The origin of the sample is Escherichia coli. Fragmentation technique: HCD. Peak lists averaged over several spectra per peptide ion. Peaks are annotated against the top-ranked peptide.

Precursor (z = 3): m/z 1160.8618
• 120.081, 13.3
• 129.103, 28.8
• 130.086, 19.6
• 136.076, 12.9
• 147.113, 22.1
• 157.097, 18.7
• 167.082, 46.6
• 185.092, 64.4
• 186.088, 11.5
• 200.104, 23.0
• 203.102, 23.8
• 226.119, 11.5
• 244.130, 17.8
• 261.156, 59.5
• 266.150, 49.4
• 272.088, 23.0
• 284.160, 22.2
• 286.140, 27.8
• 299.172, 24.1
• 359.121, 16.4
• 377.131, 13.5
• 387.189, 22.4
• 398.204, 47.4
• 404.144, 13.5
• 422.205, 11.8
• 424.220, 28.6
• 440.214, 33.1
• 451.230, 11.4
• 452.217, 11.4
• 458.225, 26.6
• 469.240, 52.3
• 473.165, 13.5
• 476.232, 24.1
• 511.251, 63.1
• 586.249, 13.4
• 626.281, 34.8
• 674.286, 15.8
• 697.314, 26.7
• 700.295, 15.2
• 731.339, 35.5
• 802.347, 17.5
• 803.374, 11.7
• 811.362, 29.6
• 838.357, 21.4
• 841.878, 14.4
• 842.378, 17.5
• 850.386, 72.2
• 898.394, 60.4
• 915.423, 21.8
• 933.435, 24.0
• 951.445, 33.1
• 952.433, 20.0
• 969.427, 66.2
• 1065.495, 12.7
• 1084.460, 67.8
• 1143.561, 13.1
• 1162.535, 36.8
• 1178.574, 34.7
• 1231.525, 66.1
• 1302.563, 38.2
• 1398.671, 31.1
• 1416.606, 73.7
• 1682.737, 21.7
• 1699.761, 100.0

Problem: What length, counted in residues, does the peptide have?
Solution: The peptide has 33 residues.

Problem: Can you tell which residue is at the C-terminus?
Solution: K (lysine).

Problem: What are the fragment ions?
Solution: immonium F = 120.081; y1-H2O = 129.103; y1-NH3 = 130.086; immonium Y = 136.076; y1 = 147.113; b2-H2O = 185.092; internal-NA = 186.088; b2 = 203.102; y2-NH3 = 244.130; y2 = 261.156; internal-PSV-H2O = 266.150; internal-PSV = 284.160; b3-H2O = 286.140; internal-SSDS = 377.131; b4-H2O = 387.189; internal-PSVN = 398.204; internal-NSSD = 404.144; y3 = 424.220; b5-H2O = 458.225; internal-PSVNA = 469.240; b5 = 476.232; y4 = 511.251; y5 = 626.281; y6 = 697.314; y13-NH3++ = 700.295; y7 = 811.362; b8 = 838.357; y16-NH3++ = 841.878; y16-NH3++ 13C = 842.378; y16++ = 850.386; y8 = 898.394; b9-H2O = 933.435; b9 = 951.445; b9 13C = 952.433; y9 = 969.427; b10 = 1065.495; y10 = 1084.460; b11 = 1178.574; y11 = 1231.525; y12 = 1302.563; y13 = 1416.606; y16-NH3 = 1682.737; y16 = 1699.761

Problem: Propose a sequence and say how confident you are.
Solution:
  TTTTASM(+15.99)QINLNSSDSLPSVNAFDASNADSYNK [firm]

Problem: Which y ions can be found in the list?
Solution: y1, y2, y3, y4, y5, y6, y7, y8, y9, y10, y11, y12, y13 and y16.

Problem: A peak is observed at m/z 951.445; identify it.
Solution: What appears at m/z 951.445 is b9, namely the first 9 residues (TTTTASMQI), charge 1+.